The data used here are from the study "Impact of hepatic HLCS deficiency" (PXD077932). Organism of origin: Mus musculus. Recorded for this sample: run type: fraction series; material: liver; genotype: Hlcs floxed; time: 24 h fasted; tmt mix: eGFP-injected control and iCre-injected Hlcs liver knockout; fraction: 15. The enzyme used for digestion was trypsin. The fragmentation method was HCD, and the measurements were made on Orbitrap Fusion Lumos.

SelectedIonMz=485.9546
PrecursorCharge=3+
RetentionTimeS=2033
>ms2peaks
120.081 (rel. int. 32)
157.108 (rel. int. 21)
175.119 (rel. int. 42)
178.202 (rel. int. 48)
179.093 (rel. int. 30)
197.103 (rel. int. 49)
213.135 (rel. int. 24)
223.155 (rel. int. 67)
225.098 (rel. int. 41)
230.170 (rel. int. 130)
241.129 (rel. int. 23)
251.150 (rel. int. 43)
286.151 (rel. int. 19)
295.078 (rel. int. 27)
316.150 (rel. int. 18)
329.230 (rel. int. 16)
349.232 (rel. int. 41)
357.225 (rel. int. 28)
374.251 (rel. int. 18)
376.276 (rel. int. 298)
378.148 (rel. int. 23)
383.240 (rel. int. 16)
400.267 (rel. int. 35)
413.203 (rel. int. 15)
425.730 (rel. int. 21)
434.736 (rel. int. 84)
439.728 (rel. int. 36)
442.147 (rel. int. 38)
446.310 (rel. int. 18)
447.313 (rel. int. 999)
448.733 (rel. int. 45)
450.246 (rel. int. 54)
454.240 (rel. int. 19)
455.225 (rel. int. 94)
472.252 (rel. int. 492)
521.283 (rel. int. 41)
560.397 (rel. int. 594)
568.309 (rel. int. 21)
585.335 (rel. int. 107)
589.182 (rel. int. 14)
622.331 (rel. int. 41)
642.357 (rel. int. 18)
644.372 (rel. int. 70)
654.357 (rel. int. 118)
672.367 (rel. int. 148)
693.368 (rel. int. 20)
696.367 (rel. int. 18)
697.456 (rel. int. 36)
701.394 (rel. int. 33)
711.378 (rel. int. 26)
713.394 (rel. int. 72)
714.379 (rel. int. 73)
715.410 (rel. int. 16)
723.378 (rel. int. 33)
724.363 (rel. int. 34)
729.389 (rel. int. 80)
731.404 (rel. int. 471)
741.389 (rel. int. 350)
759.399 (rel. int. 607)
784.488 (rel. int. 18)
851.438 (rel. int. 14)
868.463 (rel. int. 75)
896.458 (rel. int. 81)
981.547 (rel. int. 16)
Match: RTVDLSSHLAK[TMT6plex]
ID confidence: very strong
Not ruled out: none in contention
Mods: a TMT 6/10/11-plex tag on K11 | Calculated monoisotopic mass: 1454.8408 Da | Error: +0.8 ppm | Observed mass: 1454.842 Da | Order not shown by the fragments: R1-V3
Assigned peaks: y1 376.276, y2 447.313, y3 560.397, y4 697.456, y4^2+ 349.232, y5 784.488, b3 357.225, b4 472.252, b5 585.335, b6 672.367, b7 759.399, b8 896.458, b8^2+ 448.733, b2-NH3 241.129, b4-H2O 454.240, b4-NH3 455.225, b5-NH3 568.309, b6-H2O 654.357, b7-H2O 741.389, b8-H2O^2+ 439.728, a3 329.230, a6 644.372, a7 731.404, a8 868.463, internal SH-CO 197.103, internal HL-CO 223.155, internal SH 225.098, internal HL 251.150, internal TVD 316.150, intact tag 230.170